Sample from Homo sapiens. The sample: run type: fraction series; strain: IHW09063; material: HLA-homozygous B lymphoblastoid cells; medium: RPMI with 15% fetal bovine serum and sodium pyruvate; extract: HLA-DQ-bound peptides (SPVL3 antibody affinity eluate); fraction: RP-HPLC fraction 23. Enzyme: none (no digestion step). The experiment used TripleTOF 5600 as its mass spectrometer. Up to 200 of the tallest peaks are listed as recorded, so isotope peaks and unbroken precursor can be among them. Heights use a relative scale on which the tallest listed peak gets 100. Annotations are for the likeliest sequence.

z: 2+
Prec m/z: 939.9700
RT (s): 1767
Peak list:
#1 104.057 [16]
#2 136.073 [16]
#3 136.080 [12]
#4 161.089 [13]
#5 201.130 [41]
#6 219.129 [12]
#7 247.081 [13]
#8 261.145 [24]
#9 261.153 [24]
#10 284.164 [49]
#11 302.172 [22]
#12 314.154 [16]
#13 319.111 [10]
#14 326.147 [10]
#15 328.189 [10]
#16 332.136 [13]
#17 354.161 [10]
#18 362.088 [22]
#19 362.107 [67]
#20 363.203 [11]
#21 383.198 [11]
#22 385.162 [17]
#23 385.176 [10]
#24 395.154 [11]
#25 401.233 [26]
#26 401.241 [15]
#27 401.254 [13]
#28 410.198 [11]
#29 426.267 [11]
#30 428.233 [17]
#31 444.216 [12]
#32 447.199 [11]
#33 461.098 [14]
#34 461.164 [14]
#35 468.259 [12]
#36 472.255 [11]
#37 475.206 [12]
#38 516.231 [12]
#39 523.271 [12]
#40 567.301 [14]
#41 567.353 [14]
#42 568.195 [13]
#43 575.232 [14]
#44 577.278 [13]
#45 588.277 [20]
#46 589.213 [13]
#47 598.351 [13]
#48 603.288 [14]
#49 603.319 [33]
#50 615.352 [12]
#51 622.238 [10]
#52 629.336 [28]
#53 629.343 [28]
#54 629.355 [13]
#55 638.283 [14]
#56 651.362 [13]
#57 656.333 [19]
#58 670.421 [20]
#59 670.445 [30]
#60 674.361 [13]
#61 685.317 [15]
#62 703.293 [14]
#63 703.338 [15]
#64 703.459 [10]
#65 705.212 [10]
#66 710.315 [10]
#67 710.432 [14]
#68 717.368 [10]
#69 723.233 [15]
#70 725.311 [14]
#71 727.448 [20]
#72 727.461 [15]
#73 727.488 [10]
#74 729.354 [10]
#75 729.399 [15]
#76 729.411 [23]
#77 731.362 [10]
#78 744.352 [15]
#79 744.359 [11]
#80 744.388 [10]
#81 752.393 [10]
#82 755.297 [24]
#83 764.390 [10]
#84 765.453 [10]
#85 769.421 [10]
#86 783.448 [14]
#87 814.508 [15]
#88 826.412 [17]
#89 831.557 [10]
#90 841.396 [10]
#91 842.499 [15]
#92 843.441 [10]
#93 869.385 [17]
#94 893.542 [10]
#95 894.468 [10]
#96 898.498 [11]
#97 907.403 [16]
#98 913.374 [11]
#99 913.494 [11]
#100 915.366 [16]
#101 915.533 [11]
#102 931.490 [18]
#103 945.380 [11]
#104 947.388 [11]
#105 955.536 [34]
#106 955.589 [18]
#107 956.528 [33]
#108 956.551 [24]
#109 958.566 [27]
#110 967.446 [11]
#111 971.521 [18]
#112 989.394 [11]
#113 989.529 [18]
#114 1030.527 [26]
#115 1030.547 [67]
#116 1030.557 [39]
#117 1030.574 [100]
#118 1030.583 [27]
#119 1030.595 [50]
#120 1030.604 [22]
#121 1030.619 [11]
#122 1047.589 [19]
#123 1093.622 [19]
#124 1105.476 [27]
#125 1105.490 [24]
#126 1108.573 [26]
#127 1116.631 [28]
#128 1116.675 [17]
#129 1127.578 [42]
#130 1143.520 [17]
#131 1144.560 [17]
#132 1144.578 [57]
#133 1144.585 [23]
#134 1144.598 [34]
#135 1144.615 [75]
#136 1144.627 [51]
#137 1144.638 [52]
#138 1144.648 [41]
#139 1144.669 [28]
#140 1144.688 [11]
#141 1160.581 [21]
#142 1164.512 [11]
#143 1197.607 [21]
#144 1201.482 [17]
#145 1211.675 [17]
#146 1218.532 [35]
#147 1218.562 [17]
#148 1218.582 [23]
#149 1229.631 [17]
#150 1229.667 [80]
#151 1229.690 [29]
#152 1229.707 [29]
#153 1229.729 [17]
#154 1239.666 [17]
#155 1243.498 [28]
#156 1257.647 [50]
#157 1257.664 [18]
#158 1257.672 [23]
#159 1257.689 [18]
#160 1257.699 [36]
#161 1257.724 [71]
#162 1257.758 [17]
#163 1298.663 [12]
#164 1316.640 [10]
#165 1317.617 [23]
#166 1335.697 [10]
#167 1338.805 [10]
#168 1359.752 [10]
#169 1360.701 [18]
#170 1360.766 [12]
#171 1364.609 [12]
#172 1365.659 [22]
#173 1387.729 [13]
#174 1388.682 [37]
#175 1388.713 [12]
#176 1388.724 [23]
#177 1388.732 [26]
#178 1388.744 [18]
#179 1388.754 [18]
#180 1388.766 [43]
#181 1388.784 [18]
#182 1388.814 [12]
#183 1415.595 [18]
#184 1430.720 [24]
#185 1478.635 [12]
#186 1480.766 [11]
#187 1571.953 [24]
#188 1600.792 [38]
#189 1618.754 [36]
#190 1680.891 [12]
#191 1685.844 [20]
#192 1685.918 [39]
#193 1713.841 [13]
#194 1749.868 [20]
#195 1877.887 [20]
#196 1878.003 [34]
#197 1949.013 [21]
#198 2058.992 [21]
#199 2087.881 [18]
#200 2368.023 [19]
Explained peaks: a2 at 161.089; y2 at 261.145; b3-H2O at 284.164; b3 at 302.172; b4 at 401.241; y5 at 622.238; b12^2+ at 629.343; b6 at 670.421; b7 at 727.448; b9-NH3 at 898.498; b9 at 915.533; b10 at 1030.557; b11-NH3 at 1127.578; b11 at 1144.598; a12 at 1229.690; b12-H2O at 1239.666; b12 at 1257.672; b13 at 1388.724; b15 at 1618.754; b16-H2O at 1713.841
Proposed peptides:
  STIVLRGSTDNLMDDIE: 0.99
Modifications: none | Molecular formula: C77H131N21O31S | Precursor error: +11.4 ppm | Intensity explained: 12% | Cleavages seen: 10 of 16 | From protein: T-complex protein 1 subunit theta (CCT8, P50990) | Position in protein: 373-389 | Precursor neutral mass: 1877.925 Da | Order not fixed by the main ion series: S1-I3, L5-R6, S8-T9, I16-E17